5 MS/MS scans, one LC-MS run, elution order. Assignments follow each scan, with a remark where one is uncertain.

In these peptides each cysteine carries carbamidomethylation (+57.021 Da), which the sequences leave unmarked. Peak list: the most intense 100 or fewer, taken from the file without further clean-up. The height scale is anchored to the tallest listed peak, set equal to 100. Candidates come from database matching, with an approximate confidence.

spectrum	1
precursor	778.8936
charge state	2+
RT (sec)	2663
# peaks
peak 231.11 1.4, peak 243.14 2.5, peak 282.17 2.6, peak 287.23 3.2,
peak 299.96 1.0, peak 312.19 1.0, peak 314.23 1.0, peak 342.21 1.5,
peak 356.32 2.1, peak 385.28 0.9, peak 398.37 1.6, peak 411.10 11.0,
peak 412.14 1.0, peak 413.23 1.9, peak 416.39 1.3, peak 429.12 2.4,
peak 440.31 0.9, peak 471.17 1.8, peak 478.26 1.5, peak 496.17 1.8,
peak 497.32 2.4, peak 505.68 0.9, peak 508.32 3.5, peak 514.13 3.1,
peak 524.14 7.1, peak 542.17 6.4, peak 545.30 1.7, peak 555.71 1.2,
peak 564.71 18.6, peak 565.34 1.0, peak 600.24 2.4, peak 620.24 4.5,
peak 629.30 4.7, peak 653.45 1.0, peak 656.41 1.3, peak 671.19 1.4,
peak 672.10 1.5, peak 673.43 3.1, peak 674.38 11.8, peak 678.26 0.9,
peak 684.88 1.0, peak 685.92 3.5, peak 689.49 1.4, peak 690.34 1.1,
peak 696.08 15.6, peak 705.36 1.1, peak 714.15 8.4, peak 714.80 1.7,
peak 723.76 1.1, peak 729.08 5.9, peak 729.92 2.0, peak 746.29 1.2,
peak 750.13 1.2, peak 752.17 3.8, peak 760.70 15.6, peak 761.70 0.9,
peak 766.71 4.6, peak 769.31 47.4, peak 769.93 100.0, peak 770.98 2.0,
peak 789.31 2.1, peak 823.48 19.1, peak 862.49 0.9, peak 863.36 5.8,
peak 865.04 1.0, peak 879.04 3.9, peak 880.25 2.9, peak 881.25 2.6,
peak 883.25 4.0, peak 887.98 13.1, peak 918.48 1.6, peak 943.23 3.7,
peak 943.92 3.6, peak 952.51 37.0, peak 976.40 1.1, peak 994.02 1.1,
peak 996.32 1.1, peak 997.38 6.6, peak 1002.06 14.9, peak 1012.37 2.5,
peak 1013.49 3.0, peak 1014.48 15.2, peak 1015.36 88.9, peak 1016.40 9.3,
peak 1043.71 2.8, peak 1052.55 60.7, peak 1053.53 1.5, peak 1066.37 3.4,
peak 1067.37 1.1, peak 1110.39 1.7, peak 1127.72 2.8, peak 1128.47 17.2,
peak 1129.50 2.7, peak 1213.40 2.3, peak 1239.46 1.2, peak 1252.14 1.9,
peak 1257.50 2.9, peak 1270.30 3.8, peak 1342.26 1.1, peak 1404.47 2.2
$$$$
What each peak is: 287.23: y2 +K(+6.02)K(+6.02) | 674.38: y5 +EEE | 789.31: y6 +D | 1015.36: y8 +PE | 508.32: y8^2 | 1128.47: y9 +L | 564.71: y9^2 | 1257.50: y10 +E | 629.30: y10^2 | 685.92: y11^2 +L | 714.15: y12^2 +G | 429.12: b4 | 542.17: b5 +L | 883.25: b8 +PED | 1012.37: b9 +E | 1270.30: b11 +EE | 1404.47: b12 +K(+6.02) | 997.38: y8-H2O | 282.17: b3-H2O | 411.10: b4-H2O | 524.14: b5-H2O | 514.13: a5 | 769.93: precursor-H2O^2 | 412.14: b4-H2O isotope | 1016.40: y8 isotope | 1129.50: y9 isotope
Proposed peptides:
  EGLELPEDEEEK(+6.02)K(+6.02) [0.99]
Matched intensity: 47%
Bond coverage: 10 of 12
Stretches of unproven order: P6-E7

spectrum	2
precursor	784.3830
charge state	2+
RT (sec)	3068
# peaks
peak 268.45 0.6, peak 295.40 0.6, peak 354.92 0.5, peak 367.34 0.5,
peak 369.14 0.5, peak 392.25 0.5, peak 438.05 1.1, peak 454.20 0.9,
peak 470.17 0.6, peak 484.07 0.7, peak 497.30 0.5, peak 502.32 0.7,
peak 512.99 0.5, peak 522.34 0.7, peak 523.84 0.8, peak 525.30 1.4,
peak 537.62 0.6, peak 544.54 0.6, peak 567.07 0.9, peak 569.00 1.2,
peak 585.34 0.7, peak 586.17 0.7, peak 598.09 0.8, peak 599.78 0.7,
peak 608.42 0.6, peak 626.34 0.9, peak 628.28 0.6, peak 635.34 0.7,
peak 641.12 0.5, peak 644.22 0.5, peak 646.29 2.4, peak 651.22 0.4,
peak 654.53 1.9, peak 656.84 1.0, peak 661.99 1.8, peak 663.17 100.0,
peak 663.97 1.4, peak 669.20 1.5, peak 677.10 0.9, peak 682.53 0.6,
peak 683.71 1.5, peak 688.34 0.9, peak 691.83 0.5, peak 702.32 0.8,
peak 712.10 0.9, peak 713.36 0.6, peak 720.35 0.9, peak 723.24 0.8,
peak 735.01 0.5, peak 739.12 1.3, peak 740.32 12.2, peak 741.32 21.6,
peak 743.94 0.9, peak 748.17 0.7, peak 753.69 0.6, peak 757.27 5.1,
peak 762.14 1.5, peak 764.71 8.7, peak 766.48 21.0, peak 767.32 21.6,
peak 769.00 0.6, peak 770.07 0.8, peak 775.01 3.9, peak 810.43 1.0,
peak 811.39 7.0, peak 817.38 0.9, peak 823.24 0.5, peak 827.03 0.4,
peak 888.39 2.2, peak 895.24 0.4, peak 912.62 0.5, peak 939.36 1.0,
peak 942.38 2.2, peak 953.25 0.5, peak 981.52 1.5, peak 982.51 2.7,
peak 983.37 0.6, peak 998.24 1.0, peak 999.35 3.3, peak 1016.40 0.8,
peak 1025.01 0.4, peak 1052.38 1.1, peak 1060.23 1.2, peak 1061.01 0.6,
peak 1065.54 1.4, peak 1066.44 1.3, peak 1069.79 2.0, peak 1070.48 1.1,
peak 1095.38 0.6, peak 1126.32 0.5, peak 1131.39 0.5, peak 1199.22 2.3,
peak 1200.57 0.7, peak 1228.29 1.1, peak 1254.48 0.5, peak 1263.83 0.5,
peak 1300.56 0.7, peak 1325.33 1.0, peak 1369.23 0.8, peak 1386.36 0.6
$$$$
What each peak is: 888.39: y7 | 663.17: y11^2 | 999.35: y8-NH3
Proposed peptides:
  ELPPDQAEYCIAR(+6.02) [0.35]
  other [0.65]

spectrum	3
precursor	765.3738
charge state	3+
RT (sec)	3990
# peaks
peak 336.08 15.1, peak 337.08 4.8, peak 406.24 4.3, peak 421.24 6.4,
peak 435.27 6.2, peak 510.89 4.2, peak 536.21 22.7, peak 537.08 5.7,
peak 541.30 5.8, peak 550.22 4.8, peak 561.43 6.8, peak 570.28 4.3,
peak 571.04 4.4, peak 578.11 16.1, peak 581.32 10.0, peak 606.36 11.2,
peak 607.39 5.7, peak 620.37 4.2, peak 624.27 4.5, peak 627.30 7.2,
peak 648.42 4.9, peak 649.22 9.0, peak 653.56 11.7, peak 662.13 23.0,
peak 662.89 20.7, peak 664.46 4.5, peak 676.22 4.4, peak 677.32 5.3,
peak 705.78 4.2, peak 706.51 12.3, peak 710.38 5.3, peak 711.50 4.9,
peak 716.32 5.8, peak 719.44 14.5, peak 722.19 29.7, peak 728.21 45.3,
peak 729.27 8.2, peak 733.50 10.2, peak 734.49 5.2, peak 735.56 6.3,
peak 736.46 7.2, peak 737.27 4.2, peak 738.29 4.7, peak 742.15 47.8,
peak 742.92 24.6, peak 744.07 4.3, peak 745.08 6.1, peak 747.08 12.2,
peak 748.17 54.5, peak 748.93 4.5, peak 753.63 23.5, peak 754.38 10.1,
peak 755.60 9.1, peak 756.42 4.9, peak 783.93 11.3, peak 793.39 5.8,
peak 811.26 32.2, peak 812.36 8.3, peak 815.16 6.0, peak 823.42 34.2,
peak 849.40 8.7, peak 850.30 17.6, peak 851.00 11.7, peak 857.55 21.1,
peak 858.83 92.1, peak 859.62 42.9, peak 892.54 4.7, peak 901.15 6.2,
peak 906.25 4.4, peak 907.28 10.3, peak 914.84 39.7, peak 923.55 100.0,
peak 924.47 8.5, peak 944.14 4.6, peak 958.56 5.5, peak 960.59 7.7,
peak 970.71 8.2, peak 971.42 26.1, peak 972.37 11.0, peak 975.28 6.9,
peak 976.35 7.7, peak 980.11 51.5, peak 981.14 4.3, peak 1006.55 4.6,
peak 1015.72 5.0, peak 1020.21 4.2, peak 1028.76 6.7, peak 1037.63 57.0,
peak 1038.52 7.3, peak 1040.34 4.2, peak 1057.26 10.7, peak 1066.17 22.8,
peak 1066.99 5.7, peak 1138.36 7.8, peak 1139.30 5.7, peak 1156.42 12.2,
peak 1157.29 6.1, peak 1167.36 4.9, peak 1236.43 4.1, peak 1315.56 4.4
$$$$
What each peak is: 581.32: y5 | 728.21: y6 +F | 971.42: y8 +NE | 1156.42: y10 +GQ | 742.15: y13^2 +PDD | 823.42: y14^2 +R(+6.02) | 858.83: y15^2 +A | 923.55: y16^2 +E | 980.11: y17^2 +L | 1037.63: y18^2 +D | 1066.17: y19^2 +G | 336.08: b3 +YGD | 578.11: b5 +LE | 649.22: b6 +A | 811.26: b7 +R(+6.02) | 1138.36: b10 +PDD | 662.13: b12^2 +GQ | 719.44: b13^2 +N | 783.93: b14^2 +E | 733.50: y13-H2O^2 | 793.39: b7-H2O | 857.55: b15^2 or y7 | 729.27: y6 isotope | 812.36: b7 isotope | 972.37: y8 isotope | 1139.30: b10 isotope | 1157.29: y10 isotope
Proposed peptides:
  YGDLEAR(+6.02)PDDGQNEFSDIIK(+6.02) [0.99]
Matched intensity: 51%
Bond coverage: 12 of 19
Stretches of unproven order: P8-D10, G11-Q12, S16-K20

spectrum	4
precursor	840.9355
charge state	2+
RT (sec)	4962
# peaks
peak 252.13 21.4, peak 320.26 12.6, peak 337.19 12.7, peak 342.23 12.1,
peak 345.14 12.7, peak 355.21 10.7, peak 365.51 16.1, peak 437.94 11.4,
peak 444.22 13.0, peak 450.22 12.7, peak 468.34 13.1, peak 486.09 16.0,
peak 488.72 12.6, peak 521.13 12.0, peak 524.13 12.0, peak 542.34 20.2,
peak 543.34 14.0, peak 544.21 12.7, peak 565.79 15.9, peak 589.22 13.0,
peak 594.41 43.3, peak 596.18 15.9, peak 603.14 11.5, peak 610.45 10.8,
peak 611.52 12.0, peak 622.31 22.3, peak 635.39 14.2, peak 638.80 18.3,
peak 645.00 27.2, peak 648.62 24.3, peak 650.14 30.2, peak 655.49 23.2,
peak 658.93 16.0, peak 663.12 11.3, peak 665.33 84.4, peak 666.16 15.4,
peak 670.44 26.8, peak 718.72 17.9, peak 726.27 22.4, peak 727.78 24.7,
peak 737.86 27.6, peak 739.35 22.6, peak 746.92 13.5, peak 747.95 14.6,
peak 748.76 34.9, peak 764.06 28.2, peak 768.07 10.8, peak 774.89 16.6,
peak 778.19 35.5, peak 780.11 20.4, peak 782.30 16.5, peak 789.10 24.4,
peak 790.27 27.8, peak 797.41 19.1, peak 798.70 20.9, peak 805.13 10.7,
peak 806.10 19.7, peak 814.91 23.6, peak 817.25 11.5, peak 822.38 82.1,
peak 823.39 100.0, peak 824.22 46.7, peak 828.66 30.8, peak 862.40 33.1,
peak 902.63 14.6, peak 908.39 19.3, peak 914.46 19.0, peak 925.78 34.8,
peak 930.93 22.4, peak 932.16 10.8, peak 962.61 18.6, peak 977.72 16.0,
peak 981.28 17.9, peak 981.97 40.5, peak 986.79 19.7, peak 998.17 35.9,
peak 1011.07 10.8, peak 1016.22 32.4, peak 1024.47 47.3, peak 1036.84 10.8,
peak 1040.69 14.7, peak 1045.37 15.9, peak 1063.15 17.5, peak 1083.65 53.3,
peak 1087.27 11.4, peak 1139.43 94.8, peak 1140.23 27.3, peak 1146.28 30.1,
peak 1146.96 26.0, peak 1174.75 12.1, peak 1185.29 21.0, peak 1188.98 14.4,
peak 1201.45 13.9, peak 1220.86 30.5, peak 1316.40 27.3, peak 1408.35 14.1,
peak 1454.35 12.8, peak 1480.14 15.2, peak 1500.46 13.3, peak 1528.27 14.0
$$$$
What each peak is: 252.13: y2 +AR(+6.02) | 594.41: y5 +NDI | 665.33: y6 +A | 778.19: y7 +L | 1024.47: y9 +DM | 1139.43: y10 +D | 670.44: y12^2 +TV | 727.78: y13^2 +D | 342.23: b3 +LLD | 542.34: b5 +TV | 1016.22: b9 | 1087.27: b10 +A | 1201.45: b11 +N | 1316.40: b12 +D | 1500.46: b14 +IA | 524.13: b5-H2O | 666.16: y6 isotope
Proposed peptides:
  LLDTVDDMLANDIAR(+6.02) [0.99]
Matched intensity: 23%
Bond coverage: 11 of 14
Species: Mus musculus
Stretches of unproven order: T4-V5, D7-M8

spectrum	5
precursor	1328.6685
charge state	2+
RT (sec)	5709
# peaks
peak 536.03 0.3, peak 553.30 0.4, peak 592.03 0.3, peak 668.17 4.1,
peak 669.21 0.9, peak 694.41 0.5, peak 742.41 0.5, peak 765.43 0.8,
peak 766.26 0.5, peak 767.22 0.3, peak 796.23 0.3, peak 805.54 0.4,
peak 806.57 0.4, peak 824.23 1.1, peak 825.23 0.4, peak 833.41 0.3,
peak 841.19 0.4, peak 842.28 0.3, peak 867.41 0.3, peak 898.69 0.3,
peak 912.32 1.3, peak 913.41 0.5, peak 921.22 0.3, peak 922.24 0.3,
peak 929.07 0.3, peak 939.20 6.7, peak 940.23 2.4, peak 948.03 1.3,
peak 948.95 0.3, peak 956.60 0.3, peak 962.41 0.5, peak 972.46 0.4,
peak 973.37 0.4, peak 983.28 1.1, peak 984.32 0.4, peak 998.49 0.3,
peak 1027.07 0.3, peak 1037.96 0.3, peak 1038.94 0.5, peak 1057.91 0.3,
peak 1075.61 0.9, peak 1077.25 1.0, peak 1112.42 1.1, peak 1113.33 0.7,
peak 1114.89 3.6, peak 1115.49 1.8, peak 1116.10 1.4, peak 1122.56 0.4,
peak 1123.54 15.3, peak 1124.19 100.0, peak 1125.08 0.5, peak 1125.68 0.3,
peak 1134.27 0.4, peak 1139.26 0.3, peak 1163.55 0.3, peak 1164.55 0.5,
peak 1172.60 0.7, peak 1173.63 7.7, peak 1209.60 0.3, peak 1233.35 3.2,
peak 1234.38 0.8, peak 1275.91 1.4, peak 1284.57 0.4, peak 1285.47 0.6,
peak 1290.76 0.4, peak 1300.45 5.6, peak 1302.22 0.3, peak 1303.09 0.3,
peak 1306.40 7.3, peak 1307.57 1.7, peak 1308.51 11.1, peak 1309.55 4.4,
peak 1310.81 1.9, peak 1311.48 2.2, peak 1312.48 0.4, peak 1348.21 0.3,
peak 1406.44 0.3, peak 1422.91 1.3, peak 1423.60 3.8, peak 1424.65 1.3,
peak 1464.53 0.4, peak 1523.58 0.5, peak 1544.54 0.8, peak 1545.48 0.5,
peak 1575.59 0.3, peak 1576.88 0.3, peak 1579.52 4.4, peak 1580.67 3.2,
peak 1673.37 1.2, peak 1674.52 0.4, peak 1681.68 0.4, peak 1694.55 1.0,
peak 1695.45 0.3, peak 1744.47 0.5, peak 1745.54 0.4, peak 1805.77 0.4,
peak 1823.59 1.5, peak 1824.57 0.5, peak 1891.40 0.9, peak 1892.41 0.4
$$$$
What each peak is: 1308.51: y12 | 1423.60: y13 +D | 1579.52: y15 +GV | 1124.19: y21^2 | 1173.63: y22^2 +V | 1233.35: b11 | 1114.89: y21-H2O^2 | 1234.38: b11 isotope | 1309.55: y12 isotope | 1424.65: y13 isotope | 1580.67: y15 isotope
Proposed peptides:
  FYVPPTQEDGVDPVEAFAQNVLSK(+6.02) [0.90]
Matched intensity: 61%
Bond coverage: 5 of 23
Species: Mus musculus
Stretches of unproven order: F1-Y2, P4-D9, G10-V11, P13-K24

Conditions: The sample was sourced from Mus musculus. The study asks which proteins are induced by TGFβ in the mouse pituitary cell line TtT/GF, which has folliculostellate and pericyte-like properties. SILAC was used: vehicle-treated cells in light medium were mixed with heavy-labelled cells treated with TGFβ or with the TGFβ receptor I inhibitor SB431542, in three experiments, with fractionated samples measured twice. Sample conditions: strain: TtT/GF; material: cultured cells; silac mix: vehicle (light) and SB431542 TGFβ receptor I inhibitor (heavy); fraction: fraction 1. The peptides come from proteins digested with trypsin. Instrument | LTQ Orbitrap. Expect fragment mass errors of up to 0.5 m/z.